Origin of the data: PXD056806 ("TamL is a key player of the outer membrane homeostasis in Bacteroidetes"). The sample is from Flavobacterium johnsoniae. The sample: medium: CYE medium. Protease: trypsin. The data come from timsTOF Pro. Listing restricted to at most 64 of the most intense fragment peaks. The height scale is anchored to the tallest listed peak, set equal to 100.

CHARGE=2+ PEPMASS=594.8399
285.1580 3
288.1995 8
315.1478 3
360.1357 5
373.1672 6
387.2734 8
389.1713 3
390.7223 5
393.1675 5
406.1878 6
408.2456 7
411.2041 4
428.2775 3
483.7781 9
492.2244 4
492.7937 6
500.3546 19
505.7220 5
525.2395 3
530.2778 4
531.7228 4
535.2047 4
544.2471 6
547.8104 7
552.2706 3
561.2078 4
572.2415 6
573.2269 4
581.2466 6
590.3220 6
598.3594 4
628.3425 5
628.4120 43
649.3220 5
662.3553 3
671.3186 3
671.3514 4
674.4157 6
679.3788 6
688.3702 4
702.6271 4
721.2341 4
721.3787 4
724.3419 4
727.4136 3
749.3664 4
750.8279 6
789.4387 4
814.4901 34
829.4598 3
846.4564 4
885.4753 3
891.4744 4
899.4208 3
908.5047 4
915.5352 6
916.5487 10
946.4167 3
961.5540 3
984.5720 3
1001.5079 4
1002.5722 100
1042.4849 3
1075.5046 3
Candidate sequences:
1) SVSTWQIVLR (0.99)
Calculated mass: 1187.6663 Da; Precursor mass error: -0.8 ppm; Matched intensity: 48%; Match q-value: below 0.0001
Peak labels: y2 (288.1995); y3 (387.2734); y4 (500.3546); y5 (628.4120); y6 (814.4901); y7 (915.5352); y8 (1002.5722); y8-H2O (984.5720); b6-H2O (671.3186)